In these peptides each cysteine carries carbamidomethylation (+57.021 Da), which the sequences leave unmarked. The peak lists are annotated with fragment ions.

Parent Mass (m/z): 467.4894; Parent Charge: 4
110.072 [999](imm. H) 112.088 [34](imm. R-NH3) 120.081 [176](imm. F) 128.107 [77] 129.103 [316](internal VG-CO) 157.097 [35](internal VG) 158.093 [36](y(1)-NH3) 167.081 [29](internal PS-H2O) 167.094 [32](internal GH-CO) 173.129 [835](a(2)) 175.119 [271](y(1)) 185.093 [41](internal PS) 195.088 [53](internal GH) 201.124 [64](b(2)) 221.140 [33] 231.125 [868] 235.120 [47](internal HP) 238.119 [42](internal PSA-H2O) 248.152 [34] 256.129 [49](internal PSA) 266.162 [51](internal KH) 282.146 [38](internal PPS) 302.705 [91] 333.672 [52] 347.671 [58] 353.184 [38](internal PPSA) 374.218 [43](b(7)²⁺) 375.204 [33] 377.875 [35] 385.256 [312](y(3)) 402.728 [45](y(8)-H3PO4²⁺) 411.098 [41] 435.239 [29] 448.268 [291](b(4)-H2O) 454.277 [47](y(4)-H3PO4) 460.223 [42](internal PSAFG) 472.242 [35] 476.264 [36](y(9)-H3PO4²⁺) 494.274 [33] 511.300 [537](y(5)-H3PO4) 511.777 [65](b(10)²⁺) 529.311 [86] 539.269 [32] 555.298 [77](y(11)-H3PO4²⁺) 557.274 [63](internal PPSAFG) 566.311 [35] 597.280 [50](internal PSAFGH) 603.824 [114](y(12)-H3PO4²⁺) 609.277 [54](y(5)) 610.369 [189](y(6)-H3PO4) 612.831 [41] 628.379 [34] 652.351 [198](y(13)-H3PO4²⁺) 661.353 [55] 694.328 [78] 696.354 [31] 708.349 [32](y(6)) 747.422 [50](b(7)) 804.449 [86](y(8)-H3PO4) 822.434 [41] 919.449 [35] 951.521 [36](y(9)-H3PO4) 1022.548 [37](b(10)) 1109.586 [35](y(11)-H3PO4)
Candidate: SIKHPPSAFGHVGS(ph)PLR
ID confidence: almost certain
Mods: phosphorylation on S14
Chemical formula: C81H128N25O24P
Cleavages seen: 7 of 16
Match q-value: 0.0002
Organism: Neurospora crassa
Order not shown by the fragments: S1-I2, K3-S7, A8-G10, G13-S14, P15-L16

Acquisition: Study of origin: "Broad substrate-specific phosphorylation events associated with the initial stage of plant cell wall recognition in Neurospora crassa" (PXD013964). The analysed material came from Neurospora crassa. Sample conditions: strain: FGSC 2489; genotype: wild type; medium: Vogel's salts, pre-grown on 2% sucrose; treatment: D-glucose; dose: 2 mM; time: 2 minute; extract: IMAC phosphopeptide enrichment. Proteolysis was carried out with trypsin. Instrument of acquisition: Q Exactive.